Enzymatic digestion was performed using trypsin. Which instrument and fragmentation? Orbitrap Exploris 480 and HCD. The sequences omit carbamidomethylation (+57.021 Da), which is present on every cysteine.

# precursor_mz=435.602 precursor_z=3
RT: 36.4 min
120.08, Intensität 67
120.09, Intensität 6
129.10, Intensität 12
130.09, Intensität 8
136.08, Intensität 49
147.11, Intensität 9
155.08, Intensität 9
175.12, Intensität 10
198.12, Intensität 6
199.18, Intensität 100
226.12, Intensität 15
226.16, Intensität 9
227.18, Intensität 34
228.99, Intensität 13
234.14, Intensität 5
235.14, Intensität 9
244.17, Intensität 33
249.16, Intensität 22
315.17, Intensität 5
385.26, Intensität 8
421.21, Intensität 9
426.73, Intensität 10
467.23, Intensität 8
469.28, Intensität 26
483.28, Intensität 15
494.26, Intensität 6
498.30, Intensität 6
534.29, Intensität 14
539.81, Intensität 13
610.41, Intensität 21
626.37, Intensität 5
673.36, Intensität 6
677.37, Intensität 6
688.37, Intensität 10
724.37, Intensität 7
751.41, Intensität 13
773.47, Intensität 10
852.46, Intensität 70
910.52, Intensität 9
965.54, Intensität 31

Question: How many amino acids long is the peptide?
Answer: Length: 11 residues.

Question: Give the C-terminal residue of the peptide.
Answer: K = lysine.

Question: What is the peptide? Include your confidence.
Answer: LLIITTRPYSK, confident, 99%

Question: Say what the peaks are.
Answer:
m/z 129.10: y1-H2O
m/z 130.09: y1-NH3
m/z 136.08: imm. Y
m/z 147.11: y1
m/z 199.18: a2
m/z 227.18: b2
m/z 234.14: y2
m/z 426.73: y7²⁺
m/z 483.28: y8²⁺
m/z 494.26: y4
m/z 539.81: y9²⁺
m/z 751.41: y6
m/z 852.46: y7
m/z 965.54: y8
Another precursor seems to contribute: LYLNSLQHYPKPLR (4+, m/z 436.25): y1 175.12, y3 385.26, y5 610.41, y6 773.47, y7 910.52